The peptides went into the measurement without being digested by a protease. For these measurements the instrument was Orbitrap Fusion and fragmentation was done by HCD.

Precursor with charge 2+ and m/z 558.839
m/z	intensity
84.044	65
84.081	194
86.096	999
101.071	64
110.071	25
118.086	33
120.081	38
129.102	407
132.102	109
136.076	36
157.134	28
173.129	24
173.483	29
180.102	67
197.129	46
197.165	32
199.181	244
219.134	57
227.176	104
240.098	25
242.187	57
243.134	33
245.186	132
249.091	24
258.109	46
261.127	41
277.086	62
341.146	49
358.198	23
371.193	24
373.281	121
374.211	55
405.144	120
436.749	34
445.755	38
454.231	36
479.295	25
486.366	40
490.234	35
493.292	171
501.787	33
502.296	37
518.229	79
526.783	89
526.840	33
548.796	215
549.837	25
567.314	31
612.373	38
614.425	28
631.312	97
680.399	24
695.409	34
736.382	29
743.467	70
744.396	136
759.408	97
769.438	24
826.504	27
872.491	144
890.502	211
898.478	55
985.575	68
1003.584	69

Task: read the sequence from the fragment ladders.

A neutral mass of 1115.663 Da follows from the precursor at m/z 558.839 with charge 2+.

y ions read from the C-terminal end; the starting point is water plus a proton (19.018):
y1 132.102: +113.084 = L/I
y2 245.186: +113.084 = L/I
y3 373.281: +128.095 = K
y4 486.366: +113.085 = L/I
y5 614.425: +128.059 = Q
y6 743.467: +129.042 = E
y7 890.502: +147.035 = M(+15.99)
y8 1003.584: +113.082 = L/I
What is left from the last y ion to MH+: 113.09 = L/I

b ions, from the N-terminus, starting at a proton (1.007):
b2 227.176: +226.169 = possibly L/I + L/I
b3 374.211: +147.035 = M(+15.99)
b5 631.312: +257.101 = possibly A + W, or E + Q (order not shown)
b6 744.396: +113.084 = L/I
b7 872.491: +128.095 = K
b8 985.575: +113.084 = L/I
Last b ion to whole peptide (MH+, less water): 113.09 = L/I

The match is the peptide ILM[Oxidation]EQIKLL. Its calculated mass is 1115.662 Da. These steps cannot tell L from I.

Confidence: 0.99
Ions assigned:
ion	m/z
y1	132.10
y2	245.19
y3	373.28
y4	486.37
y5	614.43
y6	743.47
y7	890.50
y7²⁺	445.76
y8	1003.58
y8²⁺	502.30
b2	227.18
b3	374.21
b5	631.31
b6	744.40
b7	872.49
b7²⁺	436.75
b8	985.58
b8²⁺	493.29
y7-CH4SO	826.50
b5-CH4SO	567.31
b6-CH4SO	680.40
a2	199.18
prec-CH4SO²⁺	526.84
prec-H2O²⁺	549.84
int EQ-H2O	240.10
int IK	242.19
int M[Oxidation]E-CO	249.09
int EQ	258.11
int LM[Oxidation]	261.13
int M[Oxidation]E	277.09
int EQI	371.19
int M[Oxidation]EQ	405.14
int LM[Oxidation]EQ	518.23
imm E-H2O	84.04
imm K-NH3	84.08
imm L/I	86.10
imm Q	101.07